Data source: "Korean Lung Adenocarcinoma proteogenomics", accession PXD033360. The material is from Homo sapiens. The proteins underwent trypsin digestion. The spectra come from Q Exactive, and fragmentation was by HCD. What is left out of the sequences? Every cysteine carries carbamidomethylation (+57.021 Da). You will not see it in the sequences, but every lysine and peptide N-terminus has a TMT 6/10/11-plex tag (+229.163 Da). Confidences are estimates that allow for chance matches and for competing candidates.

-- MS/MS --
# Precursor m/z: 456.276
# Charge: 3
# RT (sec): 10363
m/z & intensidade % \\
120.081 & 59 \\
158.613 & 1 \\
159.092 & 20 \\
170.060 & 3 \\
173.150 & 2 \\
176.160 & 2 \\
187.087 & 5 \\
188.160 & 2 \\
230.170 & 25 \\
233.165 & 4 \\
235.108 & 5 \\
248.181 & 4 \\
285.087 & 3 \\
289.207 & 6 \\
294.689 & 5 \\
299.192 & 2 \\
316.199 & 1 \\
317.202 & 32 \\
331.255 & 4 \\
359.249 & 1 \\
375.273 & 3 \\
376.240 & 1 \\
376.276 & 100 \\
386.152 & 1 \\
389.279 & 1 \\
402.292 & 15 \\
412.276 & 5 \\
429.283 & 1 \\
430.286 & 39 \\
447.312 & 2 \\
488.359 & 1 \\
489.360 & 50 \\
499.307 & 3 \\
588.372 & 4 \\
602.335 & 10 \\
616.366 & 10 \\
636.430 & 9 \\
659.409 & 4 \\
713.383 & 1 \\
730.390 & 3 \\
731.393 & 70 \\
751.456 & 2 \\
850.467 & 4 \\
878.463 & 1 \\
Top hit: SLWDFLK, 0.99
PTMs: only the fixed ones | Theoretical neutral mass: 1365.8062 Da | Matched intensity: 86% | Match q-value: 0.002 | Protein: Apolipoprotein B-100 (APOB, P04114) | Protein's organism: Homo sapiens
Fragment annotation: y1 376.28 | b4 731.39 | F immonium 120.08 | y2 489.36 | b2 430.29 | b1 317.20 | whole tag 230.17 | W immonium 159.09 | a2 402.29 | b3 616.37 | y3 636.43 | a1 289.21 | b2-H2O 412.28 | a5 850.47 | a3 588.37 | y4 751.46 | b5 878.46 | y1-NH3 359.25 | b4-H2O 713.38